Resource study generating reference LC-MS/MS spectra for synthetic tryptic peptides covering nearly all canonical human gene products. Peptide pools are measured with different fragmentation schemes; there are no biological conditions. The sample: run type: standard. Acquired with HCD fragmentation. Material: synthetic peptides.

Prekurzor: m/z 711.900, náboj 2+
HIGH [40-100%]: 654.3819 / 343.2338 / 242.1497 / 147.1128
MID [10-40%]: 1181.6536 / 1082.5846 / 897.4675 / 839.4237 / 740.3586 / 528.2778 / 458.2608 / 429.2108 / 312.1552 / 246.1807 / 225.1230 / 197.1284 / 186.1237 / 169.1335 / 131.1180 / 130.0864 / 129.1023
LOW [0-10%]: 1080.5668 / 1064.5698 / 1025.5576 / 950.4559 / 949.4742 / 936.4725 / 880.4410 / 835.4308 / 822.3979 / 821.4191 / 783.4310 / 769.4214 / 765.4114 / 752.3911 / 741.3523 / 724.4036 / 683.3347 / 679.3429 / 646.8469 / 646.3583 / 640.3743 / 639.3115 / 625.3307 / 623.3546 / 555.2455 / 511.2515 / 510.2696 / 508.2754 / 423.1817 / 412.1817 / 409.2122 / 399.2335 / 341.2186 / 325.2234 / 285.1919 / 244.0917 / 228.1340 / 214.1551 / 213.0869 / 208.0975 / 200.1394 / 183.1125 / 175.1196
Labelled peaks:
  147.1128 y1
  246.1807 y2
  343.2338 y3
  458.2608 y4
  654.3819 y6
  783.4310 y7
  897.4675 y8
  1025.5576 y9
  1082.5846 y10
  1181.6536 y11
  242.1497 b2
  341.2186 b3
  640.3743 b6
  769.4214 b7
  1080.5668 b10
  129.1023 y1-H2O
  130.0864 y1-NH3
  325.2234 y3-H2O
  765.4114 y7-H2O
  880.4410 y8-NH3
  1064.5698 y10-H2O
  646.3583 y12-H2O(2+)
  646.8469 y12-NH3(2+)
  225.1230 b2-NH3
  623.3546 b6-NH3
  752.3911 b7-NH3
  214.1551 a2
  169.1335 int PV-CO
  186.1237 int GK
  197.1284 int PV
  200.1394 int QV-CO
  213.0869 int DP
  228.1340 int QV
  244.0917 int NE
  285.1919 int VGK
  312.1552 int PVD
  399.2335 int VGKN
  429.2108 int GKNE
  508.2754 int PVDPV
First choice: IQVGKNEPVDPVK
Posterior probability: 99%
Other candidates: none found
PTMs: none | Monoisotopic mass: 1421.7878 Da | Explained intensity: 78%